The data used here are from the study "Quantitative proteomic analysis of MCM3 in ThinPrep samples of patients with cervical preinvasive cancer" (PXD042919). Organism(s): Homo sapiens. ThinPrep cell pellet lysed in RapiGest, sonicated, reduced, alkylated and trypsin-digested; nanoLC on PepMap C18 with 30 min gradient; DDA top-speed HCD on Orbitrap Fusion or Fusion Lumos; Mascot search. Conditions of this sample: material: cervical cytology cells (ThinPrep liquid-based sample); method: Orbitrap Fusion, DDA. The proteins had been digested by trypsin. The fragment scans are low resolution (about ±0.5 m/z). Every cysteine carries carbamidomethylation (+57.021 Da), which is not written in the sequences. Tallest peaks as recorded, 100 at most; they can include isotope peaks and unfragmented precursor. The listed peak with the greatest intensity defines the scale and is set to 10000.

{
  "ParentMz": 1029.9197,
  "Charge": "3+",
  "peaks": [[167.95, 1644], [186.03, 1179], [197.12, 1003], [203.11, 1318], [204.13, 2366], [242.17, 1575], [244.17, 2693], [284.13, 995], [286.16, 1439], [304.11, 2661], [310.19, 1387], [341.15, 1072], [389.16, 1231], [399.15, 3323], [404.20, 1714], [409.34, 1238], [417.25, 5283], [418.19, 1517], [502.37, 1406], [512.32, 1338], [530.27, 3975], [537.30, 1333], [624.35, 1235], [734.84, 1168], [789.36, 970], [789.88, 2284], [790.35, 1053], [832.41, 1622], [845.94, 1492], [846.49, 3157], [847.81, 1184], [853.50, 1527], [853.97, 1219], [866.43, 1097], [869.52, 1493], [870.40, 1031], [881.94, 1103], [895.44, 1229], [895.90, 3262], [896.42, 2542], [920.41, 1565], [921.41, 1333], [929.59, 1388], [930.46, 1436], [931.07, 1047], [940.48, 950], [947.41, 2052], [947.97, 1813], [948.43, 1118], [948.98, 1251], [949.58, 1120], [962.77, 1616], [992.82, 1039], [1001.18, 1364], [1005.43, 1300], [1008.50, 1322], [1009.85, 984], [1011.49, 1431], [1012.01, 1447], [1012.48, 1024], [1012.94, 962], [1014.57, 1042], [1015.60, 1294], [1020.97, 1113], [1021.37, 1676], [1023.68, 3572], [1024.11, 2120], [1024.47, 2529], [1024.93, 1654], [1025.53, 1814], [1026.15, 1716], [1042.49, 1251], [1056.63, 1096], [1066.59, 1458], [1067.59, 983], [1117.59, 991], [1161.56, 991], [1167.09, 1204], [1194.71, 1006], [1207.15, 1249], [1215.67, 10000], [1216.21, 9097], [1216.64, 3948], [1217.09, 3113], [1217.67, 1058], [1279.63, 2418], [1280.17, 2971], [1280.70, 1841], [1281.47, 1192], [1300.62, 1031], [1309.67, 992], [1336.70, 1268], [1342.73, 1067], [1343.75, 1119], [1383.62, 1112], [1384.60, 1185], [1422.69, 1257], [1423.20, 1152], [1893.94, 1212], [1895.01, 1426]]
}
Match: SDTLIKPVLVKPEGVLVEKTHSSLLCPK (near certain)
Mods: only the fixed ones; Precursor error: -1.3 ppm; Matched intensity: 35%; Bond coverage: 13 of 27; Neutral mass: 3086.737 Da
What each peak is: 244.17 y2 | 404.20 y3 | 1042.49 y9 | 1893.94 y17 | 947.41 y17^2 | 1012.01 y18^2 | 1117.59 y20^2 | 1167.09 y21^2 | 1215.67 y22^2 | 1279.63 y23^2 | 1001.18 y27^3 | 203.11 b2 | 304.11 b3 | 417.25 b4 | 530.27 b5 | 1066.59 b10 | 1194.71 b11 | 1023.68 b19^2 | 1342.73 b25^2 | 895.90 b25^3 | 399.15 b4-H2O | 512.32 b5-H2O | 949.58 b9-H2O | 1014.57 b19-H2O^2 | 389.16 a4 | 418.19 b4 13C | 1067.59 b10 13C | 1895.01 y17 13C